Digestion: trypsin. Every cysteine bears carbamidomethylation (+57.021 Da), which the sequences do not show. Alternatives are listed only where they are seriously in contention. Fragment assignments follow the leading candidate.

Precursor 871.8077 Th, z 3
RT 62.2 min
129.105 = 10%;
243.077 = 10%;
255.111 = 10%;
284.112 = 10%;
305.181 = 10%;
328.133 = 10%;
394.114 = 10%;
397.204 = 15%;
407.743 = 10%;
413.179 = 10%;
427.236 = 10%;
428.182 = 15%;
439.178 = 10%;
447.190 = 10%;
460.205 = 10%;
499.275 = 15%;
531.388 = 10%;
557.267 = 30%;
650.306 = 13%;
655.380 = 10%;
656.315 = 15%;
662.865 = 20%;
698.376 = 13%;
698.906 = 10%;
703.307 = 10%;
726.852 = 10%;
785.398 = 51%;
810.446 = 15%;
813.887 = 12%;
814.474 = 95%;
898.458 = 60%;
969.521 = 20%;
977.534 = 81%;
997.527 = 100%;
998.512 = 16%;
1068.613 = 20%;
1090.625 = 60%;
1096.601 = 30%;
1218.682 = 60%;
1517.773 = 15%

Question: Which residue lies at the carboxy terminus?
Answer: K = lysine.

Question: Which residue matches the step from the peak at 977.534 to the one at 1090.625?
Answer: Measured gap 113.091 versus residue mass 113.084: a match to leucine or isoleucine (L/I).

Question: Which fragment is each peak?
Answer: 305.18 is y3 +SAK; 814.47 is y8; 407.74 is y8²⁺; 977.53 is y9 +Y; 1090.63 is y10 +I; 1218.68 is y12 +GA; 1517.77 is y15 +NNA; 557.27 is b5; 656.32 is b6 +V; 785.40 is b7 +E; 898.46 is b8 +I; 997.53 is b9 +V; 499.28 is b9²⁺; 1096.60 is b10 +V; 662.87 is b12²⁺ +NN; 698.38 is b13²⁺ +A; 726.85 is b14²⁺ +G; 129.11 is y1-H2O; 810.45 is b16-NH3²⁺; 1068.61 is a10; 397.20 is int PADL; 427.24 is int VVNN; 447.19 is int YPAD

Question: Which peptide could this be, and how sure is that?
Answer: REVGDVEIVVNNAGAIYPADLLSAK, 99%